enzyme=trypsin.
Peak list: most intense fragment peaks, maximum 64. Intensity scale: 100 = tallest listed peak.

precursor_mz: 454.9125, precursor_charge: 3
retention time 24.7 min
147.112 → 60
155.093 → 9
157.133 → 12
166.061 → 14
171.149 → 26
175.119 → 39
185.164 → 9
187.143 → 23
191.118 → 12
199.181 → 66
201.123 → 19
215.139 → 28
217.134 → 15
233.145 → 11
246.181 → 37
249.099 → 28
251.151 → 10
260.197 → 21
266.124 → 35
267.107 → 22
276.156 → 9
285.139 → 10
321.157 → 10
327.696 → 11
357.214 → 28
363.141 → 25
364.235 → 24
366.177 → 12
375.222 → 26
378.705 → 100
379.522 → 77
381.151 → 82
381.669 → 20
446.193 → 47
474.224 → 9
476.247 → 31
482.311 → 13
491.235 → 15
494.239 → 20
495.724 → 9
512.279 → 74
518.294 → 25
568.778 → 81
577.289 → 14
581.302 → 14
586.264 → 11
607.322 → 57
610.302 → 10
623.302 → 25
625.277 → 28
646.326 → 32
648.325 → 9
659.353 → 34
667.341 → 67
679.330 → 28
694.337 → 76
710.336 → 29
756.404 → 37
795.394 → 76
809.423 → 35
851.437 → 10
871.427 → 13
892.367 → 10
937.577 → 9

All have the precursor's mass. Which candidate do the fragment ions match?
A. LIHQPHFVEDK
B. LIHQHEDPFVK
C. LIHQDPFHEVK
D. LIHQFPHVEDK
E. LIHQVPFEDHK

Answer: C

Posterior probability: 0.99
Ions assigned:
mz,ion
378.705,y6^2+
381.151,int HQD
568.778,y9^2+
379.522,y9^3+
512.279,y4
199.181,a2
147.112,y1
607.322,b5
756.404,y6
246.181,y2
659.353,y5
357.214,y3-18
375.222,y3
364.235,b3
494.239,int IHQD
491.235,y8-18^2+
871.427,y7
366.177,int HEV
851.437,b7
610.302,int PFHEV